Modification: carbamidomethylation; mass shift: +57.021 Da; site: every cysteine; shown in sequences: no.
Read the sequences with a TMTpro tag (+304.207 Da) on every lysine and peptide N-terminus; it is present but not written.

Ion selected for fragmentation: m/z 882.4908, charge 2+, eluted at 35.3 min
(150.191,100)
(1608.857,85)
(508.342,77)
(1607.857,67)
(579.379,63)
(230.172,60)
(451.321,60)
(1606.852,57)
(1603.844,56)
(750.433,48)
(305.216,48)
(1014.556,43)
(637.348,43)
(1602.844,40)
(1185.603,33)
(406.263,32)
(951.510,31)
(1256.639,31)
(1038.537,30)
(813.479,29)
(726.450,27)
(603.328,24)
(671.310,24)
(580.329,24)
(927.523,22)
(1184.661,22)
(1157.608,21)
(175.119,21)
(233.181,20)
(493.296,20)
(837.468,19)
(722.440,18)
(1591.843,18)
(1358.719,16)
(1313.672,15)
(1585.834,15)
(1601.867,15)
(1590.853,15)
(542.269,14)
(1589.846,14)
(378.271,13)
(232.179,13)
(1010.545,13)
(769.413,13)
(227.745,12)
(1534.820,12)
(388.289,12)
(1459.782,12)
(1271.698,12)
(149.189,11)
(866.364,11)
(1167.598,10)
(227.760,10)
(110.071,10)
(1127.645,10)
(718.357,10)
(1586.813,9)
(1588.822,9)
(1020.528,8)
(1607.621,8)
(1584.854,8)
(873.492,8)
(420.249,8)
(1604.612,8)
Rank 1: TSSGLSNSFAGK
Estimated confidence: 0.99
PTMs: only the fixed ones | Cleavages seen: 11 of 11 | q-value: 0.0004 | From protein: Sentrin-specific protease 1 (SENP1, Q9P0U3) | Organism: Homo sapiens | Residues the ladder does not order: none
Peak annotations:
m/z 508.34: y2
m/z 579.38: y3
m/z 451.32: y1
m/z 750.43: b5
m/z 305.22: intact tag
m/z 1014.56: y7
m/z 637.35: b4
m/z 1185.60: b9
m/z 406.26: b1
m/z 951.51: b7
m/z 1256.64: b10
m/z 1038.54: b8
m/z 813.48: y5
m/z 726.45: y4
m/z 580.33: b3
m/z 927.52: y6
m/z 1184.66: y9
m/z 1157.61: a9
m/z 493.30: b2
m/z 837.47: b6
m/z 722.44: a5
m/z 1358.72: y11
m/z 1313.67: b11
m/z 378.27: a1
m/z 1010.55: a8
m/z 1271.70: y10
m/z 1167.60: b9-H2O
m/z 1127.65: y8
m/z 1020.53: b8-H2O
m/z 873.49: precursor-H2O²⁺

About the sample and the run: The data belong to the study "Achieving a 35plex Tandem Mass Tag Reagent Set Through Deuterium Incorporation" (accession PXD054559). Organism of origin: Homo sapiens. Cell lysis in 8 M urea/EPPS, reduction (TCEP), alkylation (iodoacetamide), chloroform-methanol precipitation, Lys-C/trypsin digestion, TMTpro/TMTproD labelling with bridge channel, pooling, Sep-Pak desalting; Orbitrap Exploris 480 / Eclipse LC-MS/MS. Recorded for this sample: material: cells. Peptides were produced with trypsin as the protease. Peptide fragmentation: HCD.